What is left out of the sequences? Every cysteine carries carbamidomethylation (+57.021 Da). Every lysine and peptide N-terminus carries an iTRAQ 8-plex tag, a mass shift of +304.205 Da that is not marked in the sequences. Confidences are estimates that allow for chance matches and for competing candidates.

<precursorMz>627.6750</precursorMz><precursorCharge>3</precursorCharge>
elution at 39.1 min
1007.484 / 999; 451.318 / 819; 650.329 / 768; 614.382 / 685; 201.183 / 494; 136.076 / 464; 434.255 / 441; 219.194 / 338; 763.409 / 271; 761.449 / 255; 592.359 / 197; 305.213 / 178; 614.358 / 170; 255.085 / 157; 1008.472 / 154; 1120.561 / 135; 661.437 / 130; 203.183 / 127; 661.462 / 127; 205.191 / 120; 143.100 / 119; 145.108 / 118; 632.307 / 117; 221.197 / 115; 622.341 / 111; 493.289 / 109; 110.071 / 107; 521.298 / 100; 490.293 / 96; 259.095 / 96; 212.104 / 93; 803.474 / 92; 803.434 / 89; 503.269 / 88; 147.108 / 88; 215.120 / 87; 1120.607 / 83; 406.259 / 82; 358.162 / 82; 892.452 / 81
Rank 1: ESEIEDLFYK
Assignment confidence: 0.99
Other candidates: nothing close
Bonds covered: 8 of 9; Observed mass: 1880.003 Da; Order not shown by the fragments: S2-E3
Assignments:
- b6, 1007.484
- y1, 451.318
- b3, 650.329
- y2, 614.382
- imm. Y, 136.076
- b1, 434.255
- b4, 763.409
- y3, 761.449
- intact tag, 305.213
- b7, 1120.561
- a3, 622.341
- a2, 493.289
- a1, 406.259
- internal IED, 358.162
- b5, 892.452

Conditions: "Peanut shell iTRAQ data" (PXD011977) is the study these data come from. The material is from Arachis hypogaea. Sample conditions: run type: fraction series; material: shell; extract: high-pH reversed-phase peptide fraction; itraq channels: mixed treatment conditions. Enzymatic digestion was performed using trypsin. Instrument | TripleTOF 5600.